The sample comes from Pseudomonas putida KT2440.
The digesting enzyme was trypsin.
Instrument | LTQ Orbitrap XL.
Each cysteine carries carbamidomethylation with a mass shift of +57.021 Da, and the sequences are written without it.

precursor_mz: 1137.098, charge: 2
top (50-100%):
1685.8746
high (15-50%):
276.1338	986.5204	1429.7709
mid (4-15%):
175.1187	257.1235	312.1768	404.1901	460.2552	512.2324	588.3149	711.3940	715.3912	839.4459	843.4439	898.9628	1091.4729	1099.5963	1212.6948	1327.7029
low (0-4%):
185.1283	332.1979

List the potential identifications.
ALFQQPFNDLLFQAQTVHR (99%)

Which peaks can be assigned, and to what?
1685.8746 [y14], 276.1338 [internal FQ], 986.5204 [y8], 588.3149 [b5], 1099.5963 [y9], 312.1768 [y2], 839.4459 [y7], 711.3940 [y6], 1212.6948 [y10], 843.4439 [y14^2+], 175.1187 [y1], 460.2552 [b4], 257.1235 [internal QQ], 1327.7029 [y11], 404.1901 [internal FQQ], 898.9628 [y15-17^2+], 332.1979 [b3], 185.1283 [b2]

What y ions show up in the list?
y1, y2, y6, y7, y8, y9, y10, y11 and y14.